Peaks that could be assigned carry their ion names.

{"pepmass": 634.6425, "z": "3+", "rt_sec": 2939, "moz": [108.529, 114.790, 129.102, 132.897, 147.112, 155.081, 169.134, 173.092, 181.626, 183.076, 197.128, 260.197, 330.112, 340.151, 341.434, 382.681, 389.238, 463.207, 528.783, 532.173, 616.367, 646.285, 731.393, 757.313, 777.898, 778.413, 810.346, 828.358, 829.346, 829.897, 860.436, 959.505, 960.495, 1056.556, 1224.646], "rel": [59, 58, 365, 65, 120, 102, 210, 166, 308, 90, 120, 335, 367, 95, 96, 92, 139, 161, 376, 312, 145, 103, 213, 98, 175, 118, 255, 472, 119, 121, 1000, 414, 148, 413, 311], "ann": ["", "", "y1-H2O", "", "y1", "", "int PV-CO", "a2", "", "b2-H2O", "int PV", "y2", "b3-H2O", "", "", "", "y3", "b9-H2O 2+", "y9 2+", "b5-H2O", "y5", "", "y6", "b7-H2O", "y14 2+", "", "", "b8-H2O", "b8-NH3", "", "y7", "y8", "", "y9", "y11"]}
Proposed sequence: EAM[Oxidation]DSKPAPVEDNLELK 99%
Formula: C80H132N20O31S
Theoretical neutral mass: 1900.9088 Da
Precursor mass error: -1.6 ppm
Intensity explained: 79%
Bond coverage: 10 of 16
Neutral mass: 1900.906 Da

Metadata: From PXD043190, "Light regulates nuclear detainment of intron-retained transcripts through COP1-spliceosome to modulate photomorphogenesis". Sample origin: Arabidopsis thaliana. The study asks how light and the E3 ligase COP1 control intron retention and nuclear detainment of intron-retained transcripts through the spliceosome during Arabidopsis seedling photomorphogenesis. For this proteomics part, tagged dominant cop1-6 suppressor proteins (DCS1–DCS6) were immunoprecipitated from overexpression lines, and co-purified proteins were identified to define the DCS interactomes and their links to the spliceosome. Sample conditions: genotype: DCS2 overexpression (YFP tag); treatment: immunoprecipitation bait DCS2 (YFP tag). The protease here was trypsin. The instrument was Orbitrap Fusion, and the fragmentation method was HCD.